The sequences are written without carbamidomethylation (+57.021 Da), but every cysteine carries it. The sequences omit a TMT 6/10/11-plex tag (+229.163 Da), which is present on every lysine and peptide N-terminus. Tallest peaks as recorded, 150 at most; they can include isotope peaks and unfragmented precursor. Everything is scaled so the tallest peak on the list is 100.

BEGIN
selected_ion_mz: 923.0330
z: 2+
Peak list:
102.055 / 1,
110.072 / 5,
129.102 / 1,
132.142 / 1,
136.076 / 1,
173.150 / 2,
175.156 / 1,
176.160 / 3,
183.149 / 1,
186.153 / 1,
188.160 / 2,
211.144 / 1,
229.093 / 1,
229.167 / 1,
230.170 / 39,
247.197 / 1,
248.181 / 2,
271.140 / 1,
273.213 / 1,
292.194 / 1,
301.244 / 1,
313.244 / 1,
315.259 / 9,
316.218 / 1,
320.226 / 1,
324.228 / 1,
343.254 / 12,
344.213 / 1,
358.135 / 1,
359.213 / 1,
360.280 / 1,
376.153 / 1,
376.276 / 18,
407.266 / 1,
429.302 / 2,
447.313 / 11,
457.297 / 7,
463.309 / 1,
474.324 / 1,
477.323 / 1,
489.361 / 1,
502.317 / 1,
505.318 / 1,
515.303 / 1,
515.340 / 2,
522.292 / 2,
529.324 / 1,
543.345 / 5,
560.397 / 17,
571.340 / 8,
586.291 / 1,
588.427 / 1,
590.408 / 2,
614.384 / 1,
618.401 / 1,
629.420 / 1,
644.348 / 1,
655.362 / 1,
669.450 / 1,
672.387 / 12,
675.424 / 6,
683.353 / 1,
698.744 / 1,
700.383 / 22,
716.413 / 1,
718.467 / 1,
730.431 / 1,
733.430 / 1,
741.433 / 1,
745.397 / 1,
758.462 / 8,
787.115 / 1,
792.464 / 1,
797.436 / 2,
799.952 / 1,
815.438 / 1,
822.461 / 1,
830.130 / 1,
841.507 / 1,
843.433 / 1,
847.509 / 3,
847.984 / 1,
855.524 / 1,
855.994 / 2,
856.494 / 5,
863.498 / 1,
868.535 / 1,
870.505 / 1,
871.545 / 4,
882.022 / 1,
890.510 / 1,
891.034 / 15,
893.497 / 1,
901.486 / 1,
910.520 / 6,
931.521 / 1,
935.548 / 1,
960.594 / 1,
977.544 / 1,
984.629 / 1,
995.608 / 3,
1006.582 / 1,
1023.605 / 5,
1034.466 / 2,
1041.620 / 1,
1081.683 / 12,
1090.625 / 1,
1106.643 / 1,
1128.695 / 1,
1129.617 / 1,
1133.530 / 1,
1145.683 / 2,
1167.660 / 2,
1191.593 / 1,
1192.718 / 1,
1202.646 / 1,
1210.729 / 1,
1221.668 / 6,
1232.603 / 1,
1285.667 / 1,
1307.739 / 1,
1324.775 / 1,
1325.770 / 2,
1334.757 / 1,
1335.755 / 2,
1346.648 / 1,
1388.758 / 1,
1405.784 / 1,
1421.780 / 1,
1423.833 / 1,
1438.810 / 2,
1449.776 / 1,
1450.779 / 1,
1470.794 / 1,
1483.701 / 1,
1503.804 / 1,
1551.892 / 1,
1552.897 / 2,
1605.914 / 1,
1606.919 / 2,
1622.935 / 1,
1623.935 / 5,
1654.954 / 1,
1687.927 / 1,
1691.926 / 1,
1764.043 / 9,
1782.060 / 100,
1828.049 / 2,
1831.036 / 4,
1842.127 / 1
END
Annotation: 230.170 intact tag, 700.383 b4, 376.276 y1, 560.397 y3, 891.034 p-64^2+, 672.387 a4, 1081.683 y8-64, 343.254 b1, 447.313 y2, 315.259 a1, 571.340 b3, 758.462 y5-64, 457.297 b2, 910.520 b6, 675.424 y4, 1221.668 b9-64, 543.345 a3, 1023.605 b7, 871.545 y6-64, 995.608 a7, 1438.810 y11-64, 797.436 b5, 1145.683 y8, 429.302 a2, 1405.784 b11-64, 1285.667 b9, 1106.643 b8-64, 683.353 b4-17, 1210.729 y9-64, 1334.757 b10-64, 822.461 y5, 586.291 internal-PLLM[Oxidation]D, 358.135 internal-NNE, 1324.775 y10-64, 984.629 y7-64, 102.055 immonium E, 376.153 internal-LM[Oxidation]D, 935.548 y6, 324.228 internal-PLL, 1006.582 b7-17, 893.497 b6-17, 1388.758 y10
Top hit: INNEPLLM[Oxidation]DIAK, almost certain, 99%
Precursor error: +1.7 ppm; Backbone bonds with an ion: 11 of 11; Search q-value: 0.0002; Precursor neutral mass: 1844.051 Da; Residues whose order the peaks leave open: none

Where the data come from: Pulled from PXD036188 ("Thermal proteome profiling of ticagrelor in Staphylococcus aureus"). Taxonomy: Staphylococcus aureus. Sample details: tmt mix: ticagrelor doses and temperatures (2D thermal proteome profiling). Digestion: trypsin. For these measurements the instrument was Q Exactive.